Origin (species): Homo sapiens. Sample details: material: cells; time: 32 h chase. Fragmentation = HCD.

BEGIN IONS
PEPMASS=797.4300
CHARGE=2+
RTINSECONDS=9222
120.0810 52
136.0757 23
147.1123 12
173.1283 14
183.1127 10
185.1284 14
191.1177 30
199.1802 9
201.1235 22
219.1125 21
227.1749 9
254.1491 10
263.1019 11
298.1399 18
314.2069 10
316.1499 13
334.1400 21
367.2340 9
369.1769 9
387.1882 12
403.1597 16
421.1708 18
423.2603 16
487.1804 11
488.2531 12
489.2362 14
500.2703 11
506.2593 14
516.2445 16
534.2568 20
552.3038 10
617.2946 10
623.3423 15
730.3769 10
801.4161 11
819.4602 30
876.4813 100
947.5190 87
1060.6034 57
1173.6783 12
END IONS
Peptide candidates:
- AFDSLLAGPVAEYLK (99%)
Chemical formula: C75H116N16O22; Monoisotopic mass: 1592.8450 Da; Matched intensity: 87%; Protein: Adenylyl cyclase-associated protein 1 (CAP1, Q01518); Position in protein: 46-60; Taxon: Homo sapiens; Observed mass: 1592.845 Da; Order not fixed by the main ion series: A1-F2, P9-V10, Y13-L14
Peaks accounted for: 147.1123 (y1) | 423.2603 (y3) | 552.3038 (y4) | 623.3423 (y5) | 819.4602 (y7) | 876.4813 (y8) | 947.5190 (y9) | 1060.6034 (y10) | 1173.6783 (y11) | 219.1125 (b2) | 334.1400 (b3) | 421.1708 (b4) | 534.2568 (b5) | 403.1597 (b4-H2O) | 516.2445 (b5-H2O) | 191.1177 (a2) | 506.2593 (a5) | 173.1283 (internal SL-CO) | 183.1127 (internal SL-H2O) | 185.1284 (internal LA) | 199.1802 (internal LL-CO) | 201.1235 (internal SL) | 227.1749 (internal LL) | 254.1491 (internal GPV) | 263.1019 (internal FD) | 298.1399 (internal DSL-H2O) | 314.2069 (internal SLL) | 316.1499 (internal DSL) | 120.0810 (immonium F) | 136.0757 (immonium Y)